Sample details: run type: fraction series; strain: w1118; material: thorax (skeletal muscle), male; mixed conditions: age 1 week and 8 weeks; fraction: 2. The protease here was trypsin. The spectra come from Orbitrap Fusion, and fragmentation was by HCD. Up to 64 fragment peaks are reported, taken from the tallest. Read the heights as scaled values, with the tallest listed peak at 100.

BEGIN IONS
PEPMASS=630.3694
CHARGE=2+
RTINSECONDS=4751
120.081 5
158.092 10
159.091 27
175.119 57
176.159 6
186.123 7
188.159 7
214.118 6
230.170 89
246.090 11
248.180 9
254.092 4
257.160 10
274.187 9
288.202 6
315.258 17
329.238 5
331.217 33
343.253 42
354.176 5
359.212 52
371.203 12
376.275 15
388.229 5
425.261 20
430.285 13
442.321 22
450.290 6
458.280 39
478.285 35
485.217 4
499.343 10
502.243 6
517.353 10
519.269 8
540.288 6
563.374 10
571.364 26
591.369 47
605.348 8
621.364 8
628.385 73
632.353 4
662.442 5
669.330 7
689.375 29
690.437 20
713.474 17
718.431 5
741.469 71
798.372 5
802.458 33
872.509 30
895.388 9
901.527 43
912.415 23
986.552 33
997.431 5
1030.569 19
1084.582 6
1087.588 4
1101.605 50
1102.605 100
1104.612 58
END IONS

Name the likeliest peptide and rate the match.
(+229.16)-EVLGIMNVR
Match confidence: very strong
Competing matches: none

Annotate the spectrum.
158.092 → y1-17
175.119 → y1
186.123 → int. NV-28
214.118 → int. NV
230.170 → cleaved tag
246.090 → int. MN
257.160 → y2-17
274.187 → y2
331.217 → a1
359.212 → b1
371.203 → y3-17
388.229 → y3
430.285 → a2
458.280 → b2
502.243 → y4-17
519.269 → y4
571.364 → b3
621.364 → p-18^2
628.385 → b4
632.353 → y5
689.375 → y6
713.474 → a5
741.469 → b5
802.458 → y7
872.509 → b6
901.527 → y8
986.552 → b7

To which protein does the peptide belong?
Man(5)GlcNAc(2)-PP-dolichol translocation protein RFT1 (CG3149, Q9Y123), residues 41 to 49.

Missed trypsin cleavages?
No missed sites.